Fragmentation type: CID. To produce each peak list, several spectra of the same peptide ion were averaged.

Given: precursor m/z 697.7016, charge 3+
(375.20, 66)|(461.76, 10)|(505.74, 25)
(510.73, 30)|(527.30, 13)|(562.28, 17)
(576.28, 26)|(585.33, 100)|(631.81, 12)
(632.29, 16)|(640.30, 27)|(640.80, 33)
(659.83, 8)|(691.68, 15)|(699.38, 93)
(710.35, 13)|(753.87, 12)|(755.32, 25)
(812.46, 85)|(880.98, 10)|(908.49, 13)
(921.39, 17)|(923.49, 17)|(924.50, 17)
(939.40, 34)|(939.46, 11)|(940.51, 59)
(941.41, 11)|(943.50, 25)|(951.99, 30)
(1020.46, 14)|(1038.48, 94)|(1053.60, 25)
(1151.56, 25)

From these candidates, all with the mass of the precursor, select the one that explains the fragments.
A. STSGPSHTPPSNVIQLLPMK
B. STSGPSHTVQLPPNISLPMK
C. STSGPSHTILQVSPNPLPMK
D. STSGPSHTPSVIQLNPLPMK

D = STSGPSHTPSVIQLNPLPMK.

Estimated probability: 0.99
Fragment annotation:
375.20 → y3
510.73 → b11-H2O++
527.30 → y9++
576.28 → b12++
585.33 → y5
640.30 → b13++
640.80 → b13++ M+1
691.68 → prec-H2O+++
699.38 → y6
753.87 → b15++
755.32 → b8
812.46 → y7
908.49 → y17++
921.39 → b10-H2O
923.49 → y8-NH3
924.50 → y8-NH3 M+1
939.40 → b10
940.51 → y8
951.99 → y18++
1020.46 → b11-H2O
1038.48 → b11
1053.60 → y9
1151.56 → b12